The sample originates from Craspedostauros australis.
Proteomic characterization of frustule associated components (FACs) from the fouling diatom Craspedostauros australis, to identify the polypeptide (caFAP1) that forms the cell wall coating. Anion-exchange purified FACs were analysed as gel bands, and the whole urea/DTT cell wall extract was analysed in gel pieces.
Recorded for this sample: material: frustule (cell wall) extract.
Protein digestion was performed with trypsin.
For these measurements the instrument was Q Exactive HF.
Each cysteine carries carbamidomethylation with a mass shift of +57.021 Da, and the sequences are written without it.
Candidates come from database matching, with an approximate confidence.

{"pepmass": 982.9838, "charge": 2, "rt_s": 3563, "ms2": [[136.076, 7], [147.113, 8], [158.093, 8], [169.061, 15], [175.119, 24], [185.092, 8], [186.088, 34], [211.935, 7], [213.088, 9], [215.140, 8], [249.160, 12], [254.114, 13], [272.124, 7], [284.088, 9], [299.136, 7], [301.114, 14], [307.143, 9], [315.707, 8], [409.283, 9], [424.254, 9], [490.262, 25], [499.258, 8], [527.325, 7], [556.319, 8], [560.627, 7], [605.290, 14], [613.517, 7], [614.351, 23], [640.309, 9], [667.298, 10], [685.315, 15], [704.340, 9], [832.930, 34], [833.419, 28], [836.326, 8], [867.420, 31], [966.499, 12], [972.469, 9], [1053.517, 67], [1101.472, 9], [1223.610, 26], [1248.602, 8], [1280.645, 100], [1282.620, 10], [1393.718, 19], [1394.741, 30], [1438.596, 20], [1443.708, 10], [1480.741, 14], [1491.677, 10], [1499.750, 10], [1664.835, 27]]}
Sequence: NADPSSLGGISVYVDSIDR (confidence 0.99)
Mods: none
Calculated monoisotopic mass: 1963.9487 Da
Mass error: +2.2 ppm
Explained intensity: 64%
Protein: Uncharacterized protein (CAUS1442_LOCUS2442, A0A7R9ZK29)
Neutral mass: 1963.953 Da
Peak assignments:
1280.65 → y12+
1053.52 → y9+
186.09 → b2+
832.93 → y16++
867.42 → y7+
1664.84 → y16+
1223.61 → y11+
490.26 → y4+
175.12 → y1+
1393.72 → y13+
685.32 → b7+
169.06 → b2-NH3+
301.11 → b3+
605.29 → y5+
1480.74 → y14+
254.11 → internal PSS-H2O
966.50 → y8+
667.30 → b7-H2O+
213.09 → internal DP
284.09 → b3-NH3+
158.09 → a2+
185.09 → internal PS
272.12 → internal PSS
136.08 → immonium Y